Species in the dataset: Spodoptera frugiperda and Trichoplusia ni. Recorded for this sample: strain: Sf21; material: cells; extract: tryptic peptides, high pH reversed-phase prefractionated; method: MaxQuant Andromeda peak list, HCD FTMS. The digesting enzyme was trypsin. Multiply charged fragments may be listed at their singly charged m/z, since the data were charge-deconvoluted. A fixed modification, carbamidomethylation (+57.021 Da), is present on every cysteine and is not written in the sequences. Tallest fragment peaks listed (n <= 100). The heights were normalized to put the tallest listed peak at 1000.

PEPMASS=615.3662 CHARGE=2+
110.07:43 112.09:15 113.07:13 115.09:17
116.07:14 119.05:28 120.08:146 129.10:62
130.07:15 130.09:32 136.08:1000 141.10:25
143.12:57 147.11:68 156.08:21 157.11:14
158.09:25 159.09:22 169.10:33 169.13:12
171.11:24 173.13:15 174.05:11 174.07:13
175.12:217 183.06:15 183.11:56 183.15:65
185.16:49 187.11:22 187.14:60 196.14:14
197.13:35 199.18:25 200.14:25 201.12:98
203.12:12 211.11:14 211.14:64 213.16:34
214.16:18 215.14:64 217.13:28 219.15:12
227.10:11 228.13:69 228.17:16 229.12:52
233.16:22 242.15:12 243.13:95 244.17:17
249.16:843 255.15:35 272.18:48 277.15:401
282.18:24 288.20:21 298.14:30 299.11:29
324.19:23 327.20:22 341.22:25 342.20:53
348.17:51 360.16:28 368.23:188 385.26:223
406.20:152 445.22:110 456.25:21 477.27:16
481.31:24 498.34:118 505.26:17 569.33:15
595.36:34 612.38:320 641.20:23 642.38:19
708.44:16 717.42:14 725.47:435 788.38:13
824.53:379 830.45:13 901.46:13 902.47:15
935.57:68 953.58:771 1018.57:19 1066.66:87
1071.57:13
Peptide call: YLEVLNLPLR
Confidence: very strong, 99%
Close rivals: none
Formula: C58H96N14O15; Calculated monoisotopic mass: 1228.7180 Da; Intensity explained: 80%; Bonds covered: 9 of 9; From protein: GPI alpha-1,4-mannosyltransferase I, catalytic subunit (LOC118277036, A0A9R0EQL9)
Peak identities: [(136.08, "imm(Y)"), (249.16, "a2+"), (953.58, "y8+"), (725.47, "y6+"), (277.15, "b2+"), (824.53, "y7+"), (612.38, "y5+"), (385.26, "y3+"), (175.12, "y1+"), (368.23, "y3-NH3+"), (406.20, "b3+"), (498.34, "y4+"), (201.12, "int(EV-CO)"), (243.13, "int(LE)"), (1066.66, "y9+"), (228.13, "int(LN)"), (935.57, "y8-H2O+"), (183.15, "int(LP-CO)"), (215.14, "int(LE-CO)"), (211.14, "int(LP)"), (342.20, "int(LEV)"), (229.12, "int(EV)"), (185.16, "int(VL-CO)"), (595.36, "y5-NH3+"), (213.16, "int(VL)"), (341.22, "int(LNL)"), (200.14, "int(LN-CO)"), (158.09, "y1-NH3+"), (481.31, "y4-NH3+"), (324.19, "int(LEV-H2O)"), (327.20, "int(VLN)"), (456.25, "int(EVLN)"), (288.20, "y2+"), (505.26, "b4+"), (477.27, "a4+"), (708.44, "y6-NH3+"), (112.09, "imm(R-NH3)"), (211.11, "int(EV-H2O)"), (157.11, "y1-H2O+")]